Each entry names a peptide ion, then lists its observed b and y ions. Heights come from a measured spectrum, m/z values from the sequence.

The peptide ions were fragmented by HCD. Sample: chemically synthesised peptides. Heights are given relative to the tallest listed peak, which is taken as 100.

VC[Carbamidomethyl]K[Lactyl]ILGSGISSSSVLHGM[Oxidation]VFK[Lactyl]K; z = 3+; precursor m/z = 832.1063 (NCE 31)
m/z:1922.005 ab:2 label:y18
m/z:1664.868 ab:2 label:y15
m/z:1607.846 ab:1 label:y14
m/z:1494.762 ab:18 label:y13
m/z:1407.730 ab:13 label:y12
m/z:1348.678 ab:7 label:b13
m/z:1320.698 ab:19 label:y11
m/z:1233.666 ab:9 label:y10
m/z:1174.614 ab:5 label:b11
m/z:1146.634 ab:7 label:y9
m/z:1118.106 ab:15 label:y20^2
m/z:1087.582 ab:2 label:b10
m/z:1047.566 ab:22 label:y8
m/z:1018.048 ab:19 label:y19^2
m/z:1000.550 ab:100 label:b9
m/z:961.506 ab:91 label:y18^2
m/z:934.482 ab:52 label:y7
m/z:904.964 ab:75 label:y17^2
m/z:887.466 ab:8 label:b8
m/z:876.453 ab:20 label:y16^2
m/z:832.937 ab:85 label:y15^2
m/z:804.427 ab:19 label:y14^2
m/z:797.423 ab:39 label:y6
m/z:780.919 ab:3 label:b15^2
m/z:747.885 ab:16 label:y13^2
m/z:743.412 ab:29 label:b6
m/z:740.401 ab:3 label:y5
m/z:704.369 ab:21 label:y12^2
m/z:686.391 ab:1 label:b5
m/z:660.853 ab:1 label:y11^2
m/z:631.326 ab:6 label:b12^2
m/z:593.366 ab:5 label:y4
m/z:544.294 ab:3 label:b10^2
m/z:494.297 ab:18 label:y3
m/z:467.744 ab:12 label:y7^2
m/z:347.229 ab:34 label:y2
m/z:297.186 ab:1 label:y4^2
m/z:147.113 ab:35 label:y1

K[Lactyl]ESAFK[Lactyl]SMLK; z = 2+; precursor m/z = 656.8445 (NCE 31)
m/z:1112.566 ab:23 label:y9
m/z:1053.492 ab:2 label:b8
m/z:983.523 ab:89 label:y8
m/z:922.452 ab:18 label:b7
m/z:896.491 ab:19 label:y7
m/z:835.420 ab:5 label:b6
m/z:825.454 ab:67 label:y6
m/z:678.385 ab:18 label:y5
m/z:635.304 ab:3 label:b5
m/z:527.250 ab:25 label:b8^2
m/z:488.235 ab:2 label:b4
m/z:478.269 ab:38 label:y4
m/z:417.198 ab:21 label:b3
m/z:330.166 ab:64 label:b2
m/z:260.197 ab:40 label:y2
m/z:147.113 ab:100 label:y1

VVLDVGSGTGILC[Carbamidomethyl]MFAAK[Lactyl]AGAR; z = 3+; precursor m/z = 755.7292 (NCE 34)
m/z:998.552 ab:18 label:b11
m/z:994.514 ab:35 label:y9
m/z:863.473 ab:100 label:y8
m/z:716.405 ab:92 label:y7
m/z:645.368 ab:47 label:y6
m/z:574.331 ab:31 label:y5
m/z:427.255 ab:21 label:b4
m/z:374.215 ab:62 label:y4
m/z:303.178 ab:24 label:y3
m/z:199.144 ab:32 label:b2
m/z:175.119 ab:51 label:y1

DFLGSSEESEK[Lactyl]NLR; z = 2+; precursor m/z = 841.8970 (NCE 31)
m/z:1420.691 ab:9 label:y12
m/z:1307.607 ab:96 label:y11
m/z:1250.586 ab:15 label:y10
m/z:1163.554 ab:32 label:y9
m/z:1076.522 ab:29 label:y8
m/z:947.479 ab:16 label:y7
m/z:818.437 ab:32 label:y6
m/z:710.849 ab:11 label:y12^2
m/z:641.278 ab:34 label:b11^2
m/z:602.362 ab:9 label:y4
m/z:433.208 ab:11 label:b4
m/z:402.246 ab:31 label:y3
m/z:376.187 ab:24 label:b3
m/z:288.203 ab:32 label:y2
m/z:263.103 ab:100 label:b2
m/z:175.119 ab:89 label:y1

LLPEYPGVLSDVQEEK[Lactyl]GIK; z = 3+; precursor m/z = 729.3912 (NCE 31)
m/z:1570.832 ab:19 label:y14
m/z:1473.780 ab:1 label:y13
m/z:1416.758 ab:1 label:y12
m/z:1411.747 ab:1 label:b13
m/z:1317.690 ab:14 label:y11
m/z:1283.688 ab:1 label:b12
m/z:1204.606 ab:43 label:y10
m/z:1184.620 ab:1 label:b11
m/z:1117.573 ab:20 label:y9
m/z:1069.593 ab:1 label:b10
m/z:1020.530 ab:4 label:b18^2
m/z:1002.547 ab:32 label:y8
m/z:982.561 ab:10 label:b9
m/z:980.499 ab:12 label:y17^2
m/z:963.988 ab:2 label:b17^2
m/z:935.478 ab:1 label:b16^2
m/z:903.478 ab:83 label:y7
m/z:869.477 ab:31 label:b8
m/z:867.451 ab:15 label:y15^2
m/z:785.920 ab:20 label:y14^2
m/z:775.420 ab:85 label:y6
m/z:770.408 ab:8 label:b7
m/z:713.387 ab:15 label:b6
m/z:659.348 ab:2 label:y11^2
m/z:646.377 ab:42 label:y5
m/z:517.334 ab:41 label:y4
m/z:501.777 ab:8 label:y8^2
m/z:452.243 ab:16 label:y7^2
m/z:324.228 ab:1 label:b3
m/z:323.692 ab:1 label:y5^2
m/z:317.218 ab:49 label:y3
m/z:260.197 ab:12 label:y2
m/z:259.171 ab:3 label:y4^2
m/z:227.175 ab:52 label:b2
m/z:159.113 ab:2 label:y3^2
m/z:147.113 ab:100 label:y1

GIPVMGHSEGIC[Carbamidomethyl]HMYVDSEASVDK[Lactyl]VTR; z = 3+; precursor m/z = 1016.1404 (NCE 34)
m/z:1671.789 ab:29 label:y14
m/z:1540.749 ab:50 label:y13
m/z:1377.686 ab:58 label:y12
m/z:1278.617 ab:100 label:y11
m/z:1275.073 ab:20 label:y22^2
m/z:1163.590 ab:65 label:y10
m/z:947.516 ab:57 label:y8
m/z:876.479 ab:40 label:y7
m/z:789.446 ab:14 label:y6
m/z:779.387 ab:19 label:b8
m/z:690.378 ab:16 label:y5
m/z:575.351 ab:49 label:y4
m/z:375.235 ab:16 label:y3
m/z:268.166 ab:16 label:b3
m/z:175.119 ab:25 label:y1
m/z:171.113 ab:11 label:b2